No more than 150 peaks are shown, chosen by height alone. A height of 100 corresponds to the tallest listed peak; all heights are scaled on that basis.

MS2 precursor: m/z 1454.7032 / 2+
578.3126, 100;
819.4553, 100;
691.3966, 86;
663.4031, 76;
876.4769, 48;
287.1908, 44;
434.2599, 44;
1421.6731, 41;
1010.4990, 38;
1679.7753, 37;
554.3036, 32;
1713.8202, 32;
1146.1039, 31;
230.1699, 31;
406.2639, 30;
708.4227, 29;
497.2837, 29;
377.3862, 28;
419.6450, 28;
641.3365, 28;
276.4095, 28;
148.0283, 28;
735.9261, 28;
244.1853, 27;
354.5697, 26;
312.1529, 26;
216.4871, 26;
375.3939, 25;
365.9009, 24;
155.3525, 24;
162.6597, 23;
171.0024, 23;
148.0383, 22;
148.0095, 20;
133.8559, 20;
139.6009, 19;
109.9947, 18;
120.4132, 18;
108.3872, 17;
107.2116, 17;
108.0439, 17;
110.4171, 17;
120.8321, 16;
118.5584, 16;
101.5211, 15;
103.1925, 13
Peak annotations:
| m/z | ion |
|---|---|
| 497.2837 | y5 |
| 554.3036 | y6 |
| 641.3365 | y7 |
| 1010.4990 | y12 |
| 1421.6731 | y16 |
| 287.1908 | b1 |
| 434.2599 | b2 |
| 578.3126 | b4 |
| 691.3966 | b5 |
| 819.4553 | b6 |
| 876.4769 | b7 |
| 406.2639 | a2 |
| 663.4031 | a5 |
| 230.1699 | cleaved tag |
Likeliest peptide: (+229.16)-GFSGLQGPP(+15.99)GSP(+15.99)GSPGEQGPSGASGPAGPR
Assignment confidence: 0.35

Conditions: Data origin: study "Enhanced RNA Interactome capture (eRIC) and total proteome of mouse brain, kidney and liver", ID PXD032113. Sample from Mus musculus. Organ cryosections UV-crosslinked (254 nm) or not, lysed, poly(A) RNPs captured on LNA2.T beads and RNase-eluted; SP3 digestion, TMT10plex labelling, high-pH fractionation; nano-LC C18 on Orbitrap Fusion Lumos, positive DDA. Recorded for this sample: strain: C57BL/6J; genotype: wild type. Digestion protease: trypsin. The mass spectrometer used for acquisition was Orbitrap Fusion Lumos.